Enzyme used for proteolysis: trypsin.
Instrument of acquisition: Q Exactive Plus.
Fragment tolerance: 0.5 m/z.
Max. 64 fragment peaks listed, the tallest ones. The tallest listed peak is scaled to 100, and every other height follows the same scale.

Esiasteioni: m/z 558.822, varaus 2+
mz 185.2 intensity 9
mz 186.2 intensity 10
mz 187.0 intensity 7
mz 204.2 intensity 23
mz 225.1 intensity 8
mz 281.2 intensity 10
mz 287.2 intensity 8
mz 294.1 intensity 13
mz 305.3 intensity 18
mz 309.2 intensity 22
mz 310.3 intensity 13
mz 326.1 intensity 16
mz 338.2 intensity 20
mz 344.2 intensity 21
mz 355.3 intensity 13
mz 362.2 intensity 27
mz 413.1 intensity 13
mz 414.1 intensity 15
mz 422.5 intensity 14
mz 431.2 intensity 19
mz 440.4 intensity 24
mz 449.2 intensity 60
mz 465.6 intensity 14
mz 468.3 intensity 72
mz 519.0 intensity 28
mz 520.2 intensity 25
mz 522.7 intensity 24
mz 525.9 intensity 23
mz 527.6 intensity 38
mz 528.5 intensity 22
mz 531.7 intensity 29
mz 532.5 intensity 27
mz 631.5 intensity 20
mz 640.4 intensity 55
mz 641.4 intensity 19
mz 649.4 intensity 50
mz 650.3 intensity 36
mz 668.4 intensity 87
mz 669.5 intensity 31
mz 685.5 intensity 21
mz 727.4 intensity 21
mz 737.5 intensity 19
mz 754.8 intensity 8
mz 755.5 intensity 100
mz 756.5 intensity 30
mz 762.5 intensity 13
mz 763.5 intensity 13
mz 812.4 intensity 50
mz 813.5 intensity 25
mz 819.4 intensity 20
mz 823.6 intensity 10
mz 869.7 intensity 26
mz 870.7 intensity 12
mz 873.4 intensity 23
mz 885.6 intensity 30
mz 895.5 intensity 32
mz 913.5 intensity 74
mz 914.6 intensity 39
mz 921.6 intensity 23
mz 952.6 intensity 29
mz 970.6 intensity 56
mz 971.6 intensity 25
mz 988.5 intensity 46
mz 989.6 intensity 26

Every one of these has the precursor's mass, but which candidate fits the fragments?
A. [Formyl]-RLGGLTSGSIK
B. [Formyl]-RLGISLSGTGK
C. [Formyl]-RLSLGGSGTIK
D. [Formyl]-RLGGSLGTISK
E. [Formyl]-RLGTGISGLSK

Answer: B, [Formyl]-RLGISLSGTGK. Matched b and y ions per candidate: 5 for A, 17 for B, 6 for C, 7 for D and 5 for E.

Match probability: 0.90
Matched peaks:
185.2  b1
186.2  y2-H2O
204.2  y2
225.1  y5 2+
281.2  b2-NH3
287.2  y3-H2O
305.3  y3
338.2  b3-NH3
344.2  y4-H2O
355.3  b3
362.2  y4
431.2  y5-H2O
449.2  y5
468.3  b4
649.4  y7
668.4  b6
669.5  b6 isotope
727.4  a7
737.5  b7-H2O
755.5  b7
756.5  b7 isotope
762.5  y8
812.4  b8
813.5  b8 isotope
819.4  y9
895.5  b9-H2O
913.5  b9
914.6  b9 isotope
952.6  b10-H2O
970.6  b10
971.6  b10 isotope